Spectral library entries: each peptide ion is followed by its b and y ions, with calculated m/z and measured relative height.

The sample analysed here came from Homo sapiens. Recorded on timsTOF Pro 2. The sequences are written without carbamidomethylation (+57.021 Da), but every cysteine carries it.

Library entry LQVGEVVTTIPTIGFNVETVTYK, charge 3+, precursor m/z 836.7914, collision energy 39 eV
(242.150 739) [b(2)]
(310.176 759) [y(2)]
(626.351 999) [b(6)]
(686.361 739) [y(12)²⁺]
(725.419 420) [b(7)]
(734.888 539) [y(13)²⁺]
(740.383 200) [y(6)]
(839.451 460) [y(7)]
(1084.578 260) [y(20)²⁺]
(1157.584 899) [y(10)]
(1270.668 200) [y(11)]
(1468.768 220) [y(13)]

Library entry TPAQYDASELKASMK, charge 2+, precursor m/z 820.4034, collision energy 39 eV
(199.108 999) [b(2)]
(270.145 162) [b(3)]
(278.153 162) [y(2)]
(365.185 397) [y(3)]
(398.203 867) [b(4)]
(561.267 749) [b(5)]
(564.317 529) [y(5)]
(676.294 338) [b(6)]
(747.331 338) [b(7)]
(806.444 646) [y(7)]
(893.476 250) [y(8)]
(963.405 455) [b(9)]
(964.513 646) [y(9)]
(1076.490 162) [b(10)]
(1079.540 162) [y(10)]
(1242.604 867) [y(11)]
(1441.699 441) [y(13)]

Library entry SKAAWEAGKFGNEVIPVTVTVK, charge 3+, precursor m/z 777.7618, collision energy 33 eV
(216.134 514) [b(2)]
(358.208 300) [b(4)]
(428.779 999) [y(8)²⁺]
(465.246 542) [b(9)²⁺]
(544.288 314) [b(5)]
(547.345 143) [y(5)]
(646.413 514) [y(6)]
(673.330 143) [b(6)]
(738.367 485) [b(14)²⁺]
(743.466 185) [y(7)]
(744.367 342) [b(7)]
(794.459 514) [y(15)²⁺]
(794.910 985) [b(15)²⁺]
(829.977 171) [y(16)²⁺]
(856.550 557) [y(8)]
(894.499 143) [y(17)²⁺]
(929.484 885) [b(9)]
(955.619 157) [y(9)]
(987.538 314) [y(18)²⁺]
(1023.057 143) [y(19)²⁺]
(1058.575 400) [y(20)²⁺]
(1084.661 671) [y(10)]
(1133.574 285) [b(11)]
(1198.704 143) [y(11)]
(1588.812 157) [b(15)]

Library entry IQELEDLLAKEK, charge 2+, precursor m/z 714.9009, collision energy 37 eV
(242.150 432) [b(2)]
(276.155 364) [y(2)]
(371.193 999) [b(3)]
(404.250 229) [y(3)]
(475.287 660) [y(4)]
(484.277 356) [b(4)]
(588.372 398) [y(5)]
(613.319 186) [b(5)]
(701.456 237) [y(6)]
(728.346 102) [b(6)]
(816.483 178) [y(7)]
(841.430 305) [b(7)]
(945.525 542) [y(8)]
(954.514 364) [b(8)]
(1058.609 432) [y(9)]
(1187.652 432) [y(10)]
(1282.689 93) [b(11)]
(1315.710 415) [y(11)]

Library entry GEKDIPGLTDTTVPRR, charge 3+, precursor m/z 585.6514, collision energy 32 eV
(314.698 161) [y(5)²⁺]
(315.166 244) [b(3)]
(365.222 134) [y(6)²⁺]
(422.735 27) [y(7)²⁺]
(428.273 196) [y(3)]
(430.193 137) [b(4)]
(473.259 244) [y(8)²⁺]
(527.341 27) [y(4)]
(529.801 102) [y(9)²⁺]
(543.277 118) [b(5)]
(558.312 137) [y(10)²⁺]
(606.838 999) [y(11)²⁺]
(628.389 110) [y(5)]
(663.380 185) [y(12)²⁺]
(664.341 72) [b(13)²⁺]
(720.894 250) [y(13)²⁺]
(729.437 191) [y(6)]
(784.941 64) [y(14)²⁺]
(810.436 164) [b(8)]
(844.464 129) [y(7)]
(945.511 164) [y(8)]
(1058.595 132) [y(9)]
(1115.617 107) [y(10)]
(1212.670 32) [y(11)]

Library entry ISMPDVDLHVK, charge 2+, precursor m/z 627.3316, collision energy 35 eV
(383.240 406) [y(3)]
(496.324 440) [y(4)]
(611.351 914) [y(5)]
(710.420 728) [y(6)]
(825.446 390) [y(7)]
(922.499 728) [y(8)]
(1053.540 474) [y(9)]
(1140.572 999) [y(10)]

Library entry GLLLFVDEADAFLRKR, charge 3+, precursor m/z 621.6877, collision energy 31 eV
(284.197 740) [b(3)]
(303.214 321) [y(2)]
(395.756 444) [y(6)²⁺]
(459.315 789) [y(3)]
(488.788 999) [y(8)²⁺]
(553.309 604) [y(9)²⁺]
(610.823 259) [y(10)²⁺]
(660.357 962) [y(11)²⁺]
(719.468 555) [y(5)]
(733.891 938) [y(12)²⁺]
(790.433 777) [y(13)²⁺]
(846.975 629) [y(14)²⁺]
(1105.611 432) [y(9)]
(1220.638 284) [y(10)]

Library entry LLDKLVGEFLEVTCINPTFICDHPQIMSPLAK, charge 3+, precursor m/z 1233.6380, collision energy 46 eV
(682.450 268) [b(6)]
(927.966 268) [y(16)²⁺]
(984.987 609) [y(17)²⁺]
(1015.582 317) [b(9)]
(1121.545 731) [y(19)²⁺]
(1121.614 828) [y(10)]
(1172.068 609) [y(20)²⁺]
(1342.666 244) [y(23)²⁺]
(1480.721 536) [y(25)²⁺]
(1509.232 950) [y(26)²⁺]
(1509.755 999) [y(13)]
(1558.766 244) [y(27)²⁺]

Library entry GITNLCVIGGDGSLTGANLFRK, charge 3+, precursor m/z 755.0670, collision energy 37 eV
(272.160 707) [b(3)]
(303.214 236) [y(2)]
(339.208 258) [y(5)²⁺]
(374.727 685) [y(6)²⁺]
(386.203 247) [b(4)]
(403.238 337) [y(7)²⁺]
(450.282 730) [y(3)]
(453.761 393) [y(8)²⁺]
(499.287 471) [b(5)]
(510.303 326) [y(9)²⁺]
(553.819 270) [y(10)²⁺]
(563.366 247) [y(4)]
(639.844 270) [y(12)²⁺]
(659.318 314) [b(6)]
(668.354 303) [y(13)²⁺]
(677.409 225) [y(5)]
(696.865 999) [y(14)²⁺]
(748.446 348) [y(6)]
(753.407 887) [y(15)²⁺]
(758.387 123) [b(7)]
(802.941 337) [y(16)²⁺]
(805.468 561) [y(7)]
(882.957 797) [y(17)²⁺]
(906.516 270) [y(8)]
(939.499 517) [y(18)²⁺]
(996.520 112) [y(19)²⁺]
(1019.600 236) [y(9)]
(1047.044 662) [y(20)²⁺]
(1163.653 292) [y(11)]
(1278.680 348) [y(12)]
(1392.723 314) [y(14)]
(1505.807 404) [y(15)]

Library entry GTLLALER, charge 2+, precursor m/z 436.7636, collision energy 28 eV
(272.160 127) [b(3)]
(304.162 349) [y(2)]
(417.246 190) [y(3)]
(488.283 999) [y(4)]
(601.367 703) [y(5)]
(714.451 349) [y(6)]

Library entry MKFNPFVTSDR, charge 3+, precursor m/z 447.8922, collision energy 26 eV
(377.178 666) [y(3)]
(478.226 999) [y(4)]
(521.254 575) [b(4)]
(577.294 741) [y(5)]
(765.375 363) [b(6)]